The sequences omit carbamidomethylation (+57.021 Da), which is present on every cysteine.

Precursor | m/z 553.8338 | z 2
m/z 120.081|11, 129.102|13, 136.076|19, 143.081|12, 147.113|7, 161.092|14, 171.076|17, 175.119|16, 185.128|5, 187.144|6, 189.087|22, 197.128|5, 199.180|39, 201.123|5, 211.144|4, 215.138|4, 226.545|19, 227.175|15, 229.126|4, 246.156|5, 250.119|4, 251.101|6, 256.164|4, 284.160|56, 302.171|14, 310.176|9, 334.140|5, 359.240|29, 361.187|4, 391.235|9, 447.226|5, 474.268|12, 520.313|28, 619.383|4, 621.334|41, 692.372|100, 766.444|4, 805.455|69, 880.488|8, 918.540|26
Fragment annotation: 147.11 -> y(1)+, 310.18 -> y(2)+, 520.31 -> y(4)+, 619.38 -> y(5)+, 766.44 -> y(6)+, 880.49 -> y(7)+, 227.18 -> b(2)+, 129.10 -> y(1)-H2O+, 199.18 -> a(2)+, 361.19 -> int NFV, 120.08 -> imm. F, 136.08 -> imm. Y
Hits: {"ILNFVPIYK": 0.99}
Mods: none
Theoretical neutral mass: 1105.6536 Da
Explained intensity: 24%
Bonds covered: 6 of 8
Taxon: Fervidobacterium pennivorans
Residues whose order the peaks leave open: P6-I7
Likely also present: STLLAFDIAR, 2+, precursor 553.81. Ions: 175.12 -> y(1)+, 189.09 -> b(2)+, 246.16 -> y(2)+, 302.17 -> b(3)+, 359.24 -> y(3)+, 474.27 -> y(4)+, 621.33 -> y(5)+, 692.37 -> y(6)+, 805.46 -> y(7)+, 918.54 -> y(8)+

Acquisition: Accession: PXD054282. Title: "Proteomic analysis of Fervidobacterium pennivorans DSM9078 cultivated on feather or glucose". Sample source (organism): Fervidobacterium pennivorans DSM 9078. Sample details: strain: DSM 9078; genome: CP003260. Digestion: trypsin. The spectra were recorded on Orbitrap Exploris 480.